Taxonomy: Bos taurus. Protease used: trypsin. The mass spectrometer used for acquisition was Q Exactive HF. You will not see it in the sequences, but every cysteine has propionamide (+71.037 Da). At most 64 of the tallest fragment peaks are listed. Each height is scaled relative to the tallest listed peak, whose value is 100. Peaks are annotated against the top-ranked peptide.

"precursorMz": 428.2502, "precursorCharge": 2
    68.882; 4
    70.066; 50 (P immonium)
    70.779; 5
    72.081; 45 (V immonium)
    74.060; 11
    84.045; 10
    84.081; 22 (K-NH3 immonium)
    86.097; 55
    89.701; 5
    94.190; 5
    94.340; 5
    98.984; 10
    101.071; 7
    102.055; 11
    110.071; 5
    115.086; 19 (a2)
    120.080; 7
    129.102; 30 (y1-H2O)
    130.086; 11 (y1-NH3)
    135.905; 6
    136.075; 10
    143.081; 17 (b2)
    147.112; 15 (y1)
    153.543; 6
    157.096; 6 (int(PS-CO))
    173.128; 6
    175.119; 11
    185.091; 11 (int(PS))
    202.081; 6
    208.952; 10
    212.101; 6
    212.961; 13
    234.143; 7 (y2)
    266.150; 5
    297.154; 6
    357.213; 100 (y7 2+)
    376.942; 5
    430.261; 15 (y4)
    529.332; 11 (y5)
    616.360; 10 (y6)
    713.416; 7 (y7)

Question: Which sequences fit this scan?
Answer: AAPSVPVSK, firm

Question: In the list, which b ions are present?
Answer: b2.

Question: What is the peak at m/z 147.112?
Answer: m/z 147.112 is due to y1, that is, the last residue (K), charge 1+.